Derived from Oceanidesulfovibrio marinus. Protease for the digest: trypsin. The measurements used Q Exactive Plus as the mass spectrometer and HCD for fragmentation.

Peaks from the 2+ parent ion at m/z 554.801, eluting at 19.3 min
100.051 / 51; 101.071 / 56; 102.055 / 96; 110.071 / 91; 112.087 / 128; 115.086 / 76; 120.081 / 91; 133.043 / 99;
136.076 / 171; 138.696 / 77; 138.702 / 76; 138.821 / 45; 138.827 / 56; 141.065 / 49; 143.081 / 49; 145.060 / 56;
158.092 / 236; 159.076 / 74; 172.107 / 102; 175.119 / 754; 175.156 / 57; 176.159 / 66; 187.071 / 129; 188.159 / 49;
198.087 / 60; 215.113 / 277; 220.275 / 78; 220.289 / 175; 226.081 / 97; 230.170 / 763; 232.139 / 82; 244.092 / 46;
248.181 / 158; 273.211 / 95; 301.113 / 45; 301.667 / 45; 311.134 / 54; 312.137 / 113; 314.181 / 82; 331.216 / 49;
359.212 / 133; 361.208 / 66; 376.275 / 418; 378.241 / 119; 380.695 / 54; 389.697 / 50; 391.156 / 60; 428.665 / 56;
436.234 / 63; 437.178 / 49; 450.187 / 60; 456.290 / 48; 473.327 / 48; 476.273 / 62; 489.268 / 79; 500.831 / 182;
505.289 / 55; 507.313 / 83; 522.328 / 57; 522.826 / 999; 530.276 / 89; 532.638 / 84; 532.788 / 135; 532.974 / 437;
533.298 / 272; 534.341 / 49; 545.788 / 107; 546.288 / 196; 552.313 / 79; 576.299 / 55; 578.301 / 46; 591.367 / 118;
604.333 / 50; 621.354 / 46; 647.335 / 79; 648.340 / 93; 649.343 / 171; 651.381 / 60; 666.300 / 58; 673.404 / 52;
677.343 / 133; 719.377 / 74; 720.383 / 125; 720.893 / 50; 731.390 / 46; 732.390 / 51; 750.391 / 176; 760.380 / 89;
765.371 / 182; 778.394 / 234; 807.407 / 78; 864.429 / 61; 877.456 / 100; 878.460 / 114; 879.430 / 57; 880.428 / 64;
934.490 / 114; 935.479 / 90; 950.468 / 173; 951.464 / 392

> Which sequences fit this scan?
(+229.16)-ENGFTVGR
Confidence: near certain

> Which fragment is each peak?
230.170 = cleaved tag | 175.119 = y1 | 215.113 = y2-NH3 | 158.092 = y1-NH3 | 778.394 = b5 | 546.288 = prec-NH3 2+ | 750.391 = y7 | 359.212 = b1 | 677.343 = b4 | 112.087 = imm R-NH3 | 934.490 = b7 | 545.788 = prec-H2O 2+ | 877.456 = b6 | 102.055 = imm E | 120.081 = imm F | 760.380 = b5-H2O | 530.276 = b3 | 314.181 = y3-NH3 | 232.139 = y2 | 331.216 = a1

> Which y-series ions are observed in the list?
y1, y2 and y7.